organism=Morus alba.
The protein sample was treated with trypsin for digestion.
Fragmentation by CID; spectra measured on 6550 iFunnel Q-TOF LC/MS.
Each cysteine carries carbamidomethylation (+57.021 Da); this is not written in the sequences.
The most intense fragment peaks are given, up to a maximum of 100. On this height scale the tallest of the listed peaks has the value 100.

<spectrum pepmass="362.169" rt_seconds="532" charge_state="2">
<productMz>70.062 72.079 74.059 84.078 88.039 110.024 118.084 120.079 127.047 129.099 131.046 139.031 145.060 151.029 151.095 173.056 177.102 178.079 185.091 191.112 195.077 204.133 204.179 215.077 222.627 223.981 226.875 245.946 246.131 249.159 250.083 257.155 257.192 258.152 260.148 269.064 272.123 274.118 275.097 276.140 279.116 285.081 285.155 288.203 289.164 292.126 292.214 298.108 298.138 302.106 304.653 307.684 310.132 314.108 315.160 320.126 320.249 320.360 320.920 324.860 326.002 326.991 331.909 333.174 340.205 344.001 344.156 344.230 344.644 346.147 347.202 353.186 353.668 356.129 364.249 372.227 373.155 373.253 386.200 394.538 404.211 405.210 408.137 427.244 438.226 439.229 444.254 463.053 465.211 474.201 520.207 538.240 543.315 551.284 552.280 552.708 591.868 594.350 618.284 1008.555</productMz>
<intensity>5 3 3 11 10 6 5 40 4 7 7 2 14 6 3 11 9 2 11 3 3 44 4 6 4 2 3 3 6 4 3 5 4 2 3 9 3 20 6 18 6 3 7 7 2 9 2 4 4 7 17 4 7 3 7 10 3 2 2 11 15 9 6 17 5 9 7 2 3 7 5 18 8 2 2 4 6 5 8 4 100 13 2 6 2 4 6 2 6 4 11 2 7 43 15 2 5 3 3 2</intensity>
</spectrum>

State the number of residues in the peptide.
Its length is 7 residues.

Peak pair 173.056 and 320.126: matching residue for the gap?
The gap comes to 147.070. The residue that fits is phenylalanine (F), residue mass 147.068.

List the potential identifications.
DGFAEGK (confidence 90%)

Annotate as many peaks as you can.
[(404.211, "y(4)+"), (204.133, "y(2)+"), (551.284, "y(5)+"), (120.079, "immonium F"), (276.140, "y(5)++"), (333.174, "y(3)+"), (304.653, "y(6)++"), (145.060, "a(2)+"), (173.056, "b(2)+"), (520.207, "b(5)+"), (88.039, "a(1)+"), (320.126, "b(3)+"), (292.126, "a(3)+"), (386.200, "y(4)-H2O+"), (302.106, "b(3)-H2O+"), (315.160, "y(3)-H2O+"), (373.155, "b(4)-H2O+")]

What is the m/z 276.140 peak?
m/z 276.140 = y(5)++; the last 5 residues (FAEGK), charge 2+.